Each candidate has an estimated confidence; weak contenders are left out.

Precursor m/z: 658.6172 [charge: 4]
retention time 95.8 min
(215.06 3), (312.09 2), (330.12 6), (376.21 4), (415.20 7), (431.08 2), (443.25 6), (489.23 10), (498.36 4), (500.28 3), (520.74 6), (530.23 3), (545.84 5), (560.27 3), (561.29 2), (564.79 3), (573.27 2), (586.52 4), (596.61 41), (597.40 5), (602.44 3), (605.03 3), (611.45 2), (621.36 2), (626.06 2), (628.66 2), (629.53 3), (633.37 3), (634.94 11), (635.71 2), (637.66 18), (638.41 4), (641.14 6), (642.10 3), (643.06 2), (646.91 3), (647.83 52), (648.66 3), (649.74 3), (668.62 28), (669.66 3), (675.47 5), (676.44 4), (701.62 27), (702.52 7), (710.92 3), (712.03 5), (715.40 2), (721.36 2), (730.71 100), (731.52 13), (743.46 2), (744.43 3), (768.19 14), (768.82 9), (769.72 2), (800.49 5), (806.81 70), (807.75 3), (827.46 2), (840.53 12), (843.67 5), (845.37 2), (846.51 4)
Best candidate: LTDISVTDPEK[TMT6plex]YPHMLSVK[TMT6plex]
Conf.: very high, 99%
PTMs: a TMT 6/10/11-plex tag on K11 and a TMT 6/10/11-plex tag on K19 | Precursor error: +0.1 ppm | Share of listed intensity explained: 57% | Backbone bonds with an ion: 10 of 18 | Taxon: Homo sapiens | Observed mass: 2630.440 Da | Stretches of unproven order: P9-M15, L16-V18
Peaks accounted for:
  730.71 y15³⁺
  806.81 y17³⁺ or y5
  596.61 y11³⁺
  668.62 y13³⁺
  701.62 y14³⁺
  768.19 y16³⁺
  840.53 y18³⁺
  634.94 y12³⁺
  330.12 b3
  443.25 b4
  675.47 y4
  376.21 y1
  530.23 b5
  215.06 b2

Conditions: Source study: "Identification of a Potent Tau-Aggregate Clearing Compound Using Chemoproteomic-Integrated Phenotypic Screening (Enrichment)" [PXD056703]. The sample was prepared from Homo sapiens. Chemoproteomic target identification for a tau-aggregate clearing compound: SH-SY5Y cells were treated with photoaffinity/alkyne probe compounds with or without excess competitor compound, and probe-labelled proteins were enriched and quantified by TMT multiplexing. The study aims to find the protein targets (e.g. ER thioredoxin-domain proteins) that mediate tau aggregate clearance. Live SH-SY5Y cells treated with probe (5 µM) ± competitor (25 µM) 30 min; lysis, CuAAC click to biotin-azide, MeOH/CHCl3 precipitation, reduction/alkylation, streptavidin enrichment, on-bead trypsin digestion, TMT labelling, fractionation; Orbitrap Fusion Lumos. Experimental condition: strain: SH-SY5Y; material: cell lysate; extract: streptavidin enrichment of probe-labelled proteins. For digestion, trypsin was used. Mass spectrometer Orbitrap Fusion Lumos, fragmentation CID. Fragment m/z values are accurate only to about 0.5.